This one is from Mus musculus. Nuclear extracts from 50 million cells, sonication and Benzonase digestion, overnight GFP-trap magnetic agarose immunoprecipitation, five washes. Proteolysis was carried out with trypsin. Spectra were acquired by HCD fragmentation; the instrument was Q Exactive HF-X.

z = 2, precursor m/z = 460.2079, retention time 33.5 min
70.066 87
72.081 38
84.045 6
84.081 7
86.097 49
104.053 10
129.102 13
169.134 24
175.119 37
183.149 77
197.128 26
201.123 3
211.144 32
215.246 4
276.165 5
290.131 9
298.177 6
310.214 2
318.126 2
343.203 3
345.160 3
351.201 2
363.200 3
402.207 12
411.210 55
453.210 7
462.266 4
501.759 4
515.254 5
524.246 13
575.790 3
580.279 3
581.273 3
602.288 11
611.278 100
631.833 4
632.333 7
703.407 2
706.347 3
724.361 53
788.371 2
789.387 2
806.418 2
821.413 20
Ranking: {"MWSPQDR": "high, 95%"}
Mods: none | Chemical formula: C39H58N12O12S | Calculated mass: 918.4018 Da | Precursor error: -0.6 ppm | Explained intensity: 22% | Organism: Mus musculus
Annotated peaks: imm(P) at 70.066, imm(Q-NH3) at 84.045, imm(M) at 104.053, y1 at 175.119, a2 at 290.131, b2 at 318.126, y4 at 515.254, y5 at 602.288, y6 at 788.371
Probably mixed in: ICQIVSTR [z=2] - y2 at 276.165, b3 at 345.160, y3 at 363.200, y4 at 462.266, y6 at 703.407, y7 at 806.418